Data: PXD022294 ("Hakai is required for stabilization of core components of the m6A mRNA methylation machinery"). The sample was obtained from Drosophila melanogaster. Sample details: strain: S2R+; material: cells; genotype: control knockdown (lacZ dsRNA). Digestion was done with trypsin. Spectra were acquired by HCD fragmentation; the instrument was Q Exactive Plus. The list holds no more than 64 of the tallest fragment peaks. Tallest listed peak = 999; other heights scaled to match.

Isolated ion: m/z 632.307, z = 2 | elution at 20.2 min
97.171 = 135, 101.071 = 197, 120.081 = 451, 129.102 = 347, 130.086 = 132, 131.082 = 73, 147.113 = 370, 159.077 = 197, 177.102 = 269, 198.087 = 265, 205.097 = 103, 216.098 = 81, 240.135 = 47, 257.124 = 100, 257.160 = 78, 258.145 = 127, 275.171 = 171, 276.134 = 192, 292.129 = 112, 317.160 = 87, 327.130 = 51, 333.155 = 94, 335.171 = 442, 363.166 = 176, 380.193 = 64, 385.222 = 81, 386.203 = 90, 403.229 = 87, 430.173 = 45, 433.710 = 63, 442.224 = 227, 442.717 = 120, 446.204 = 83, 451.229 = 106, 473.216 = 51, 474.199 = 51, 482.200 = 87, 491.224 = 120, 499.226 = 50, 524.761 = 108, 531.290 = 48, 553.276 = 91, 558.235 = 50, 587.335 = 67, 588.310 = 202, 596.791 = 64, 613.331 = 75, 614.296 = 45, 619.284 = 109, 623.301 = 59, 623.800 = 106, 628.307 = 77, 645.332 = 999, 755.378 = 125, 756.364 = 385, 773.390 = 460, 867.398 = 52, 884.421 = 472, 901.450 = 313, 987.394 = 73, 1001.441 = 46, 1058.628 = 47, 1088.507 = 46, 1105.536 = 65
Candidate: ASGFQQGGQQQK (99%)
Modified residues: none | Monoisotopic mass: 1262.6004 Da | Matched intensity: 85% | Cleavages seen: 11 of 11 | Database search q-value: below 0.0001 | Protein match: Protein argonaute-2 (AGO2, Q9VUQ5) | Protein positions: 81-92 | Species: Drosophila melanogaster | Stretches of unproven order: none
Fragment assignments:
mz,ion
645.332,y(6)
884.421,y(8)-NH3
773.390,y(7)
120.081,imm(F)
335.171,a(4)
756.364,y(7)-NH3
147.113,y(1)
129.102,y(1)-H2O
901.450,y(8)
177.102,int GF-CO
198.087,b(3)-H2O
588.310,y(5)
101.071,imm(Q)
159.077,b(2)
276.134,int FQ
363.166,b(4)
275.171,y(2)
130.086,y(1)-NH3
258.145,y(2)-NH3
491.224,b(5)
442.717,y(8)-NH3++
292.129,int SGF
619.284,b(6)
524.761,y(9)++
623.800,parent-NH3++
451.229,y(8)++
205.097,int GF
257.124,int QQ
333.155,int GFQ
553.276,y(10)++
386.203,y(3)-NH3
403.229,y(3)
385.222,y(3)-H2O
216.098,b(3)
257.160,y(2)-H2O
628.307,y(6)-NH3
131.082,a(2)
1105.536,y(10)
596.791,y(11)++
623.301,parent-H2O++
473.216,b(5)-H2O
474.199,b(5)-NH3
531.290,y(4)
1088.507,y(10)-NH3